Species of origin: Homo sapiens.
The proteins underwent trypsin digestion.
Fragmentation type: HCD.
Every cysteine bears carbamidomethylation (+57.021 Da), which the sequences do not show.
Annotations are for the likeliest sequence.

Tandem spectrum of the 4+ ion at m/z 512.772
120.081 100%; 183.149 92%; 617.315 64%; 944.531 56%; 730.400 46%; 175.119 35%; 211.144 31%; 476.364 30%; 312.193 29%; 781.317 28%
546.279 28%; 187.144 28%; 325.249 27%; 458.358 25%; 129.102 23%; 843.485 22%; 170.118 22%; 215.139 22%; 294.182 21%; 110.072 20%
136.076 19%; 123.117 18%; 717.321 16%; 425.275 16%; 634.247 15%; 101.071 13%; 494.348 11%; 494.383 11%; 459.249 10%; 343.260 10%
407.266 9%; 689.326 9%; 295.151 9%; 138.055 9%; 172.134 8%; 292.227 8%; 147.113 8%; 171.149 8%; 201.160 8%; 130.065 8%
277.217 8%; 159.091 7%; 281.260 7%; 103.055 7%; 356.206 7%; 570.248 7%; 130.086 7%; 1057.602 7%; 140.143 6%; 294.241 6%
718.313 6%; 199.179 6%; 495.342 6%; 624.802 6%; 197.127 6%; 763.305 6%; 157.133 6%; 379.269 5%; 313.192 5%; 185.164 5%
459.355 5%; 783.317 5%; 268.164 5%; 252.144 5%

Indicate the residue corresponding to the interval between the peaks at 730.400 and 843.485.
That is a gap of 113.085, so it matches leucine or isoleucine (L/I) (residue mass 113.084).

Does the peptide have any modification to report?
Yes, record oxidation on M2.

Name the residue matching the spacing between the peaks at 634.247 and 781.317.
Observed 147.070, residue mass 147.068, matched to phenylalanine (F).

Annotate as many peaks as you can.
110.07 → imm(H)
120.08 → imm(F)
175.12 → y(1)
294.18 → internal PIT-H2O
295.15 → y(2)-NH3
312.19 → internal PIT
425.28 → internal LPIT
459.25 → y(3)
546.28 → y(4)
570.25 → b(6)-CH4SO
617.32 → y(5)
634.25 → b(6)
717.32 → b(7)-CH4SO
730.40 → y(6)
763.31 → b(7)-H2O
781.32 → b(7)
843.49 → y(7)
944.53 → y(8)

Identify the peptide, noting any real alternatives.
KM[Oxidation]DADGFLPITLIASFHR
Match confidence: confident

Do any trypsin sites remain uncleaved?
1, on the C-terminal side of K1.

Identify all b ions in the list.
b6 and b7.